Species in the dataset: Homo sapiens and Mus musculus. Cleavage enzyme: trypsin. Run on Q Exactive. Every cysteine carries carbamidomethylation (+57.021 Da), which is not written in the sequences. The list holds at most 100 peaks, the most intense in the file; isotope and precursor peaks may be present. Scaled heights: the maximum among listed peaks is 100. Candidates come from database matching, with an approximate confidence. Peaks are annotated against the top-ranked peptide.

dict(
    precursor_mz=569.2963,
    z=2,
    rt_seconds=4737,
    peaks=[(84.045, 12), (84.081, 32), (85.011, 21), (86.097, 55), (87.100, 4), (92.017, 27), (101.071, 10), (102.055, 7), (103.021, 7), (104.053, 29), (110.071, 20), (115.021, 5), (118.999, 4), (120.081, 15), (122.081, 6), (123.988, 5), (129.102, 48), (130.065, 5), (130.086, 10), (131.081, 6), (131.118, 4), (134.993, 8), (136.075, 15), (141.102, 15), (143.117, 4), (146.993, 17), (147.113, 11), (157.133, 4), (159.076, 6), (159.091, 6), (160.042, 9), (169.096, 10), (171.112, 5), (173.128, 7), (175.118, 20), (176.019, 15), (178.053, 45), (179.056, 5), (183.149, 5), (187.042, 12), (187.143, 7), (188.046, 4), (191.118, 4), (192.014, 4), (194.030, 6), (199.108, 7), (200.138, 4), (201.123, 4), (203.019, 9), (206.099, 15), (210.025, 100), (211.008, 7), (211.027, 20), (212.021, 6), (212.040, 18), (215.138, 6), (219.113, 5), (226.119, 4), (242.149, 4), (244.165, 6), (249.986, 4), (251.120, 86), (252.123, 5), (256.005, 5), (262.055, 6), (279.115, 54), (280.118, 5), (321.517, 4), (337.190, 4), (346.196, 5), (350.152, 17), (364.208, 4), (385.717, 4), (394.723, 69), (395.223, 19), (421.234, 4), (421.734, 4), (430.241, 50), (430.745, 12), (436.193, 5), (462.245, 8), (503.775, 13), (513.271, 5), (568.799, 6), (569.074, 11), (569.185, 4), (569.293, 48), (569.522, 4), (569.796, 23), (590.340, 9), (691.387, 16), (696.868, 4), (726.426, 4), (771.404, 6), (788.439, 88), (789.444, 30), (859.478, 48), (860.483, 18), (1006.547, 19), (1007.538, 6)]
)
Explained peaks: 175.118: y1 +R, 462.245: y3 +TW, 590.340: y4 +K, 691.387: y5 +T, 346.196: y5²⁺, 788.439: y6 +P, 394.723: y6²⁺, 859.478: y7 +A, 430.241: y7²⁺, 1006.547: y8 +F, 503.775: y8²⁺, 279.115: b2 +MF, 350.152: b3 +A, 337.190: y5-H2O²⁺, 385.717: y6-H2O²⁺, 421.234: y7-H2O²⁺, 251.120: a2, 569.293: p²⁺, 141.102: internal AP-CO, 169.096: internal AP, 171.112: internal PT-CO, 191.118: internal FA-CO, 199.108: internal PT, 219.113: internal FA, 84.081: imm K-NH3, 104.053: imm M, 120.081: imm F, 159.091: imm W, 252.123: a2 iso1, 280.118: b2 iso1, 395.223: y6²⁺ iso1, 421.734: y7-H2O²⁺ iso1, 430.745: y7²⁺ iso1, 569.796: p²⁺ iso1, 789.444: y6 iso1, 860.483: y7 iso1
Leading candidate: MFAPTKTWR
Posterior probability: 0.99
Modifications: none
Error: -1.8 ppm
Explained intensity: 53%
Backbone bonds with an ion: 7 of 8
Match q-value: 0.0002
Observed mass: 1136.578 Da
Order taken from the database: T7-W8